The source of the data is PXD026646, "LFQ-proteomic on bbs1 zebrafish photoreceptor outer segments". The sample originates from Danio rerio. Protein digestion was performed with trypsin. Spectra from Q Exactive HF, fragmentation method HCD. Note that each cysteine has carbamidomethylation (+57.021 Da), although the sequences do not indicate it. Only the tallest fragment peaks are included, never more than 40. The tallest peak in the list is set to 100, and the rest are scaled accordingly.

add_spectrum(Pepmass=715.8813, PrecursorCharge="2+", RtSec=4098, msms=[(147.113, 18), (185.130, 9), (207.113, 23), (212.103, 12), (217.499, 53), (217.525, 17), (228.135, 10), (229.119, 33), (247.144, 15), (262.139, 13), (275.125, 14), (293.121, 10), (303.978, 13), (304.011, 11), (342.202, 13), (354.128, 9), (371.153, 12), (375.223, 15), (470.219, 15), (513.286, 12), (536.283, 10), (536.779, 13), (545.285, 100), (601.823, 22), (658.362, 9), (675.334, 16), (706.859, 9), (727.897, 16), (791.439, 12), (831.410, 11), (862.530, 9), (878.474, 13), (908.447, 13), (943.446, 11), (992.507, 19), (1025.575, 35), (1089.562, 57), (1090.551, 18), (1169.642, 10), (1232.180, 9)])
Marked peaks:
147.11  y1+ +K
262.14  y2+ +D
375.22  y3+ +L
791.44  y7+
878.47  y8+ +S
992.51  y9+ +N
1089.56  y10+ +P
545.29  y10++
601.82  y11++ +L
229.12  b2+ +ID
342.20  b3+ +L
943.45  b9+
1169.64  b11+ +IL
513.29  y10-CH4SO++
536.28  y10-H2O++
536.78  y10-NH3++
212.10  int(PN)
Leading candidate: IDLPNSGM(ox)VILDK (confidence 0.99)
Modifications: oxidation on M8
Elemental formula: C62H107N15O21S
Calculated monoisotopic mass: 1429.7487 Da
Error: -0.4 ppm
Matched intensity: 52%
Bonds covered: 9 of 12
Protein match: Cadherin-related family member 5 isoform X1 (cdhr5-rs, A0A8M9Q131)
Protein positions: 187-199
Protein's organism: Danio rerio
Precursor neutral mass: 1429.748 Da
Residues the ladder does not order: I1-D2, G7-V9